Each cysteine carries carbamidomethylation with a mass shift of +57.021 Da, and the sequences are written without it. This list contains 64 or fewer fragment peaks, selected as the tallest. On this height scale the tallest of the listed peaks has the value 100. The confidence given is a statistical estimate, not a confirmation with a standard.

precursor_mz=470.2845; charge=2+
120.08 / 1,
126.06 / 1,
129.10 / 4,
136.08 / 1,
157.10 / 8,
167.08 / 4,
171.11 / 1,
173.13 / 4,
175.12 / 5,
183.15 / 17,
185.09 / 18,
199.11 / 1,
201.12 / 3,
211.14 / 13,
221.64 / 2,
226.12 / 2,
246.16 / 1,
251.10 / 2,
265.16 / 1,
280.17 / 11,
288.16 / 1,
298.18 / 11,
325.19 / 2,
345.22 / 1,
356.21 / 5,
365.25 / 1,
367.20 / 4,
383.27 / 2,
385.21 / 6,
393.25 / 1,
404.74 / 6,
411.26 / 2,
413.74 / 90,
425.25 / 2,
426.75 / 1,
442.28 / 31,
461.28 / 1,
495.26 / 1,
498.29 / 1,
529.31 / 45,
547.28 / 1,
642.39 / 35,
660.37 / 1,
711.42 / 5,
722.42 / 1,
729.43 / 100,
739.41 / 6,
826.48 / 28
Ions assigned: {"157.10": "internal PS-CO", "167.08": "internal PS-H2O", "171.11": "internal VA", "173.13": "internal SL-CO", "175.12": "y(1)", "183.15": "a(2)", "185.09": "internal PS", "201.12": "internal SL", "211.14": "b(2)", "221.64": "y(4) 2+", "246.16": "y(2)", "265.16": "y(5) 2+", "280.17": "b(3)-H2O", "288.16": "internal SLS", "298.18": "b(3)", "345.22": "y(3)", "356.21": "y(7)-H2O 2+", "383.27": "a(4)", "385.21": "internal PSLS", "393.25": "b(4)-H2O", "404.74": "y(8)-H2O 2+", "411.26": "b(4)", "413.74": "y(8) 2+", "425.25": "y(4)-NH3", "442.28": "y(4)", "461.28": "precursor-H2O 2+", "498.29": "b(5)", "529.31": "y(5)", "642.39": "y(6)", "711.42": "y(7)-H2O", "729.43": "y(7)", "826.48": "y(8)"}
Candidate sequences: {"LPSLSPVAR": "confident"}
Mods: none | Explained intensity: 94% | Backbone bonds with an ion: 8 of 8 | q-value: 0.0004 | Source protein: Keratin, type I cuticular Ha5 (KRT35, Q92764) | Protein positions: 39-47 | Precursor neutral mass: 938.554 Da | Order not fixed by the main ion series: none

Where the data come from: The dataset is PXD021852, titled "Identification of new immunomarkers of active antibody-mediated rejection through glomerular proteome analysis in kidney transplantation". Taxonomy: Homo sapiens. The sample: material: laser-microdissected glomeruli from FFPE kidney allograft biopsy. Digestion of the proteins employed trypsin. Data were collected on Orbitrap Fusion Lumos.